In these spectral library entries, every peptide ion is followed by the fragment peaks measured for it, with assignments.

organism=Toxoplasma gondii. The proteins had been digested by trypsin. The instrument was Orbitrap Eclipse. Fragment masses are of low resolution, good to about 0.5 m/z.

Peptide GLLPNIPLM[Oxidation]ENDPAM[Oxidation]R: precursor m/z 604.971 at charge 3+
mass=120.1, height=533;
mass=129.1, height=219;
mass=130.2, height=167;
mass=136.1, height=361;
mass=143.1, height=397 <a2>;
mass=171.2, height=437 <b2>;
mass=175.1, height=183 <y1>;
mass=183.1, height=153;
mass=211.2, height=180;
mass=212.1, height=942;
mass=213.3, height=281;
mass=268.2, height=170;
mass=284.3, height=155 <b3>;
mass=325.2, height=548;
mass=358.2, height=157;
mass=423.5, height=199;
mass=426.3, height=602;
mass=435.3, height=150;
mass=490.3, height=999 <y4>;
mass=491.2, height=251 <y4 M+1>;
mass=492.2, height=200;
mass=525.4, height=158;
mass=535.4, height=214;
mass=571.5, height=314;
mass=575.0, height=158;
mass=576.8, height=235;
mass=586.4, height=159;
mass=590.3, height=157;
mass=601.4, height=158;
mass=608.5, height=194 <b6>;
mass=615.9, height=181;
mass=623.6, height=156;
mass=632.4, height=156;
mass=633.4, height=266;
mass=644.4, height=198;
mass=645.5, height=151;
mass=652.5, height=161;
mass=655.2, height=154;
mass=658.5, height=153;
mass=659.9, height=152 <y11^2>;
mass=692.5, height=206;
mass=699.4, height=182;
mass=716.4, height=296;
mass=718.5, height=420;
mass=719.3, height=312 <y6>;
mass=720.3, height=213;
mass=733.7, height=285;
mass=749.4, height=181;
mass=757.5, height=153;
mass=765.6, height=172 <y13^2>;
mass=777.2, height=292;
mass=784.5, height=276;
mass=811.5, height=454;
mass=819.5, height=205;
mass=847.5, height=158;
mass=848.4, height=217 <y7>;
mass=849.5, height=176;
mass=924.6, height=153;
mass=995.5, height=155 <y8>;
mass=1040.6, height=163;
mass=1141.7, height=326;
mass=1142.7, height=195;
mass=1205.6, height=353 <y10>;
mass=1206.6, height=292 <y10 M+1>
ID confidence: very strong

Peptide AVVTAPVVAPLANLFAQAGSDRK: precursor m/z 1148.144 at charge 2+
mass=143.1, height=102 <a2>;
mass=169.1, height=169;
mass=171.1, height=185 <b2>;
mass=197.1, height=188;
mass=226.1, height=122;
mass=244.2, height=95;
mass=254.2, height=120;
mass=268.2, height=91;
mass=270.2, height=181 <b3>;
mass=282.2, height=88;
mass=296.2, height=238;
mass=297.3, height=129;
mass=303.3, height=151 <y2>;
mass=325.2, height=393;
mass=326.2, height=103;
mass=339.3, height=122;
mass=343.2, height=241 <a4>;
mass=353.2, height=348 <b4-18>;
mass=367.3, height=250;
mass=371.3, height=235 <b4>;
mass=379.3, height=84;
mass=396.3, height=119;
mass=397.3, height=93;
mass=424.3, height=468 <b5-18>;
mass=425.3, height=155 <b5-18 M+1>;
mass=438.2, height=99;
mass=442.3, height=208 <b5>;
mass=521.4, height=150 <b6-18>;
mass=522.4, height=92;
mass=537.4, height=104;
mass=539.4, height=107 <b6>;
mass=620.5, height=108 <b7-18>;
mass=621.5, height=84;
mass=633.4, height=101 <y6>;
mass=638.5, height=111 <b7>;
mass=655.6, height=93;
mass=738.5, height=104;
mass=744.7, height=210 <y14^2>;
mass=761.5, height=94 <y7>;
mass=779.9, height=101;
mass=780.7, height=90;
mass=808.5, height=87 <b9>;
mass=829.8, height=99 <y16^2>;
mass=832.5, height=133 <y8>;
mass=927.9, height=603 <y18^2>;
mass=928.6, height=135;
mass=963.7, height=113;
mass=979.6, height=138 <y9>;
mass=980.6, height=94 <y9 M+1>;
mass=995.6, height=88;
mass=996.7, height=111;
mass=1126.9, height=88;
mass=1206.8, height=148 <y11>;
mass=1487.9, height=999 <y14>;
mass=1489.0, height=858 <y14 M+1>;
mass=1489.9, height=250;
mass=1559.0, height=440 <y15>;
mass=1559.9, height=404 <y15 M+1>;
mass=1560.9, height=158;
mass=1658.0, height=173 <y16>;
mass=1659.1, height=223;
mass=1854.2, height=659 <y18>;
mass=1855.2, height=787 <y18 M+1>;
mass=1856.2, height=250
ID confidence: very strong